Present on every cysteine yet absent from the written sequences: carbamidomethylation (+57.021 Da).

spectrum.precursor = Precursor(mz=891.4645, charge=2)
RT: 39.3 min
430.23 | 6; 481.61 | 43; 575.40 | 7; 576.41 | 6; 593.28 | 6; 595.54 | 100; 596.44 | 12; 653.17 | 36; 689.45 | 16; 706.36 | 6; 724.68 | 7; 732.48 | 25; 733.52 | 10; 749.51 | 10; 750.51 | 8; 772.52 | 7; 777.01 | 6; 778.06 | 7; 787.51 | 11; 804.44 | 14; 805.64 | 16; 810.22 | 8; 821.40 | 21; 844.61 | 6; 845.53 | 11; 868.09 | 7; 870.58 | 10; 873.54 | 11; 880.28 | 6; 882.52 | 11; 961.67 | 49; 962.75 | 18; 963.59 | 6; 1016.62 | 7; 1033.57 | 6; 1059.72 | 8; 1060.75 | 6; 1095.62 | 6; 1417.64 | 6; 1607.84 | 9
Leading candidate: YGQEDIDVIGLTFRR, probability 99%
Mods: none; Formula: C79H124N22O25; Precursor mass error: +2.0 ppm; Explained intensity: 77%; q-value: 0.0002; Residues whose order the peaks leave open: G2-E4, V8-I9, G10-R14
Peaks accounted for:
y8++	481.61
b5-H2O	575.40
b5	593.28
y10++	595.54
y11++	653.17
b6-NH3	689.45
b6	706.36
y6-NH3	732.48
y6-NH3 iso1	733.52
y6	749.51
y13-H2O++	772.52
b7-NH3 or b14++	804.44
y14++	810.22
b7	821.40
y7-H2O	844.61
y7-NH3	845.53
precursor-H2O++	882.52
y8	961.67
y8 iso1	962.75
b9-NH3	1016.62
b9	1033.57
y9-NH3	1059.72
y9-NH3 iso1	1060.75
b14	1607.84

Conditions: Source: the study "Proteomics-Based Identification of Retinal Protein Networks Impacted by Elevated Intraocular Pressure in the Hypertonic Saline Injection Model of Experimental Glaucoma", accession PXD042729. Taxonomy: Rattus norvegicus. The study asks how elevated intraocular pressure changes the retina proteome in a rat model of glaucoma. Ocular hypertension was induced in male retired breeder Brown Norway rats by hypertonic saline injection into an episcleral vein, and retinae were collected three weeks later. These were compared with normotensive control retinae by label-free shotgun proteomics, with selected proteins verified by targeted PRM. Sample details: strain: Brown Norway; material: retina; health: ocular hypertension; treatment: hypertonic saline episcleral vein injection; time: 3 weeks after ocular hypertension. Enzyme used for proteolysis: trypsin. Mass spectrometer used: LTQ Orbitrap Velos. MS2 resolution: low (0.5 m/z tolerance).